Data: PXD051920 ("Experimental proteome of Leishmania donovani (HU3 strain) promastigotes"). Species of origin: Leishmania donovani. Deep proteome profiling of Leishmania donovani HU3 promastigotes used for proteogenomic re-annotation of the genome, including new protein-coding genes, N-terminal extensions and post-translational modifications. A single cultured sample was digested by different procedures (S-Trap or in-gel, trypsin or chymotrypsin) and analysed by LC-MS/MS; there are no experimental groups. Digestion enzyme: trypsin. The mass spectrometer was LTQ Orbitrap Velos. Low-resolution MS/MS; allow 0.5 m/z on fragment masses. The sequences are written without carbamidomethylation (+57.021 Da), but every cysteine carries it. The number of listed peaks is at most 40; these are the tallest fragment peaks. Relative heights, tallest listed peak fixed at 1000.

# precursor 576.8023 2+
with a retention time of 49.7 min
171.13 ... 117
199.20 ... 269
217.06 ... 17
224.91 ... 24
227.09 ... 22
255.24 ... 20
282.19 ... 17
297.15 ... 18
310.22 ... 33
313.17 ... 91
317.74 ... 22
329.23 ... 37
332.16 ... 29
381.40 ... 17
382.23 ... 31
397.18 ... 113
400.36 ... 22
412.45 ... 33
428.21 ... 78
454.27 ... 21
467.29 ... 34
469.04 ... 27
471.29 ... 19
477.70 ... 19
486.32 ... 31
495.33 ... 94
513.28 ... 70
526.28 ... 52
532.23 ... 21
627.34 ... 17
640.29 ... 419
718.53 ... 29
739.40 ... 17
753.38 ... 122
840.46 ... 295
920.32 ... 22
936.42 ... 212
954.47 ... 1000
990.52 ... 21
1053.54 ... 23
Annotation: a2+ at 171.13 | b2+ at 199.20 | y2+ at 310.22 | b3+ at 313.17 | b4-H2O+ at 382.23 | y3+ at 397.18 | b4+ at 400.36 | b5-H2O+ at 495.33 | b5+ at 513.28 | y4+ at 526.28 | b6+ at 627.34 | y5+ at 640.29 | b7-NH3+ at 739.40 | y6+ at 753.38 | y7+ at 840.46 | y8-H2O+ at 936.42 | y8+ at 954.47 | y9+ at 1053.54
Proposed sequence: VVNSINESYK
Match probability: 99%
Chemical formula: C50H81N13O18
Calculated mass: 1151.5823 Da
Precursor mass error: +6.8 ppm
Explained intensity: 84%
Backbone bonds with an ion: 8 of 9
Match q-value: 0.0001
Residues whose order the peaks leave open: Y9-K10